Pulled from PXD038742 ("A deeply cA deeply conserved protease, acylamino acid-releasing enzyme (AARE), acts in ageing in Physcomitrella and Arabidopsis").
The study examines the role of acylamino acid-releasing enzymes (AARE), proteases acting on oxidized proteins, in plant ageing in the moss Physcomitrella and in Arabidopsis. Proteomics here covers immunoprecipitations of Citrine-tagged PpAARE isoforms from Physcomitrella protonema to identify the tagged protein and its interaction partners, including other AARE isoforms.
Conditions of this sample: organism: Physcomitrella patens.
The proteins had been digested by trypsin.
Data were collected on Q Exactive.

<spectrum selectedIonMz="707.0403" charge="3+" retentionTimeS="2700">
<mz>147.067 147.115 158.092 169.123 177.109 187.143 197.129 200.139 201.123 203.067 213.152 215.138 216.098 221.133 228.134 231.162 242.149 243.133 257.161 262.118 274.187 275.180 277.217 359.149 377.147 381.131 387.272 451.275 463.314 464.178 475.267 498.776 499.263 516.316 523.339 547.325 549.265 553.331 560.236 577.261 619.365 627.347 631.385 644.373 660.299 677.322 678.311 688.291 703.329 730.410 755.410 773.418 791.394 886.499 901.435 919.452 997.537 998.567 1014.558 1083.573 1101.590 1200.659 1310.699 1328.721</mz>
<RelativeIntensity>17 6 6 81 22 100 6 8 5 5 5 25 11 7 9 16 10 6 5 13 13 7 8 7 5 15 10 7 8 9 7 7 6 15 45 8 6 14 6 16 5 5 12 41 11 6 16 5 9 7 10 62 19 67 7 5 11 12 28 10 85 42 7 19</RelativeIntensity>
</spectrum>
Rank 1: TISDFNLQVSQLEQELVR - secure
Mods: none | Molecular formula: C92H151N25O32 | Calculated mass: 2118.0957 Da | Mass error: +1.6 ppm | Intensity explained: 66% | Backbone bonds with an ion: 12 of 17 | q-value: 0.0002 | Source protein: Uncharacterized protein (LOC112281123, A0A2K1KNU6) | Neutral mass: 2118.099 Da | Stretches of unproven order: T1-I2, S3-N6, V17-R18
Annotated peaks: 274.187 y2+, 387.272 y3+, 516.316 y4+, 644.373 y5+, 773.418 y6+, 886.499 y7+, 1014.558 y8+, 1101.590 y9+, 1200.659 y10+, 1328.721 y11+, 215.138 b2+, 678.311 b6+, 791.394 b7+, 919.452 b8+, 158.092 y1-NH3+, 257.161 y2-NH3+, 627.347 y5-NH3+, 755.410 y6-H2O+, 997.537 y8-NH3+, 498.776 y8-H2O++, 1083.573 y9-H2O+, 1310.699 y11-H2O+, 197.129 b2-H2O+, 660.299 b6-H2O+, 901.435 b8-H2O+, 187.143 a2+, 200.139 int NL-CO, 201.123 int IS, 203.067 int SD, 216.098 int SQ, 228.134 int NL, 242.149 int LQ, 243.133 int LE, 262.118 int FN, 377.147 int DFN, 464.178 int SDFN